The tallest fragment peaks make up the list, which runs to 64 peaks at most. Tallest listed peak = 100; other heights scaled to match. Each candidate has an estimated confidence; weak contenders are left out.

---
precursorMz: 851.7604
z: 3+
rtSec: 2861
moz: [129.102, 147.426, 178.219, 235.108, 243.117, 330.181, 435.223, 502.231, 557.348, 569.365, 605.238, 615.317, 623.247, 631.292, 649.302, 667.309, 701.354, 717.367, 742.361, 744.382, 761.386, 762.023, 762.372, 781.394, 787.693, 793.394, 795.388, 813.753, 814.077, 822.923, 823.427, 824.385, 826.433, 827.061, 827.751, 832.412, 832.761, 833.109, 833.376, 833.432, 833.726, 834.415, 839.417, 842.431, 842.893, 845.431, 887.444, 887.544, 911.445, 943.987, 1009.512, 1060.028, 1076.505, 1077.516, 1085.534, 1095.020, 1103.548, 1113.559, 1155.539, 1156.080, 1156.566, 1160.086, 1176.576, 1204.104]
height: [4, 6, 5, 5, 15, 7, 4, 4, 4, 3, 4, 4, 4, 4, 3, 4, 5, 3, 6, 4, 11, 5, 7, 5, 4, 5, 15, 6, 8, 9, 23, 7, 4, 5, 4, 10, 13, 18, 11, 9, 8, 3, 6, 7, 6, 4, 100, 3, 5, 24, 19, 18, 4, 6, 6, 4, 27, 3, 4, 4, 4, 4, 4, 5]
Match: FSISTMLPPVSEC[Carbamidomethyl]INKNISNSSK (90%)
PTMs: carbamidomethylation on C13 | Chemical formula: C109H181N29O37S2 | Calculated mass: 2552.2615 Da | Precursor error: -0.8 ppm | Intensity explained: 42% | Backbone bonds with an ion: 8 of 22 | Precursor neutral mass: 2552.259 Da | Residues whose order the peaks leave open: F1-S2, P8-S19, N20-S22
Fragment assignments: 887.44 = y16²⁺, 1103.55 = y20²⁺, 943.99 = y17²⁺, 1009.51 = y18²⁺, 1060.03 = b19²⁺, 330.18 = b3-H2O, 235.11 = b2, 781.39 = y14-H2O²⁺, 1204.10 = b22²⁺, 435.22 = b4, 129.10 = y1-H2O, 667.31 = b6, 1095.02 = y20-NH3²⁺, 1160.09 = y21²⁺, 649.30 = b6-H2O

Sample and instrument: Recorded for this sample: run type: standard. Fragmentation by HCD. Sample: chemically synthesised peptides.